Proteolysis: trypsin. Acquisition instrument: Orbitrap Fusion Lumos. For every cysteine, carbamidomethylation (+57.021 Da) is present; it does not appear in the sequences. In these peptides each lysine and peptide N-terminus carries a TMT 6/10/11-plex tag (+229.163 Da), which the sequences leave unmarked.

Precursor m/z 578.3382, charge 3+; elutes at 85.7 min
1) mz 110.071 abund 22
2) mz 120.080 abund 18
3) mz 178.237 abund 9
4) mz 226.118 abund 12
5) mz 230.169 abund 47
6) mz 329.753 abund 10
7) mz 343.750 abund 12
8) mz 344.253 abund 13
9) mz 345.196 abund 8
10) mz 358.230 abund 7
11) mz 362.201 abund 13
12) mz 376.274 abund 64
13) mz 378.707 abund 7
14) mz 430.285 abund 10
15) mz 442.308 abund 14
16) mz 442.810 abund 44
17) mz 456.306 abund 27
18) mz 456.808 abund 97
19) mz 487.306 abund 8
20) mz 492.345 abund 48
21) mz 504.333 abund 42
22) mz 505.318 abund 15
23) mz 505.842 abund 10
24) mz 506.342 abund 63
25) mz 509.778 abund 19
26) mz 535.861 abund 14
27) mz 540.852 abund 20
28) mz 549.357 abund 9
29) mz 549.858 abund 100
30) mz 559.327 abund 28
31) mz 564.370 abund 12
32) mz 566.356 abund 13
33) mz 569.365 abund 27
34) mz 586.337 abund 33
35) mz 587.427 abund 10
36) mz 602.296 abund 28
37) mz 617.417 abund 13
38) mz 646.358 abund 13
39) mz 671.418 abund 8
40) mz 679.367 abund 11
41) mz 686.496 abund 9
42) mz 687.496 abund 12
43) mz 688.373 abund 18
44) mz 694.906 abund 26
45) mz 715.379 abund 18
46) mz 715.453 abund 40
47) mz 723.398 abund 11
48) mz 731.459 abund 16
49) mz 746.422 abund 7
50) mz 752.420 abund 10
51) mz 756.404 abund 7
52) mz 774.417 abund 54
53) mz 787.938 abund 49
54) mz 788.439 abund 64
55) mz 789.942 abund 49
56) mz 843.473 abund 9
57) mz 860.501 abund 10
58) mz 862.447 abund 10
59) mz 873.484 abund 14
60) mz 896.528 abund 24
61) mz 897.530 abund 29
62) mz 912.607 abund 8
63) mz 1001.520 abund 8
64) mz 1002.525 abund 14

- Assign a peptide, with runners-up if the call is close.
  DQEIFRPLEK
Certainty: 99%

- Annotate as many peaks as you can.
  - immonium F, 120.08
- intact tag, 230.17
- b1, 345.20
- y4^2+, 358.23
- y1, 376.27
- y2-18, 487.31
- y2, 505.32
- b6^2+, 509.78
- y7^2+, 566.36
- b3, 602.30
- b9^2+, 679.37
- y9^2+, 694.91
- b4, 715.38
- y4, 715.45
- b5, 862.45
- b6-17, 1001.52

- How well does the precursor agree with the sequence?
  The error is +0.1 ppm relative to the theoretical m/z of 578.3381.

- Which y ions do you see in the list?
  y1, y2, y4, y7 and y9.

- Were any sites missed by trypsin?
  Missed cleavages: none.

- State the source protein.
  IF rod domain-containing protein (NES, A0ABI7WPZ5), residues 938 to 947.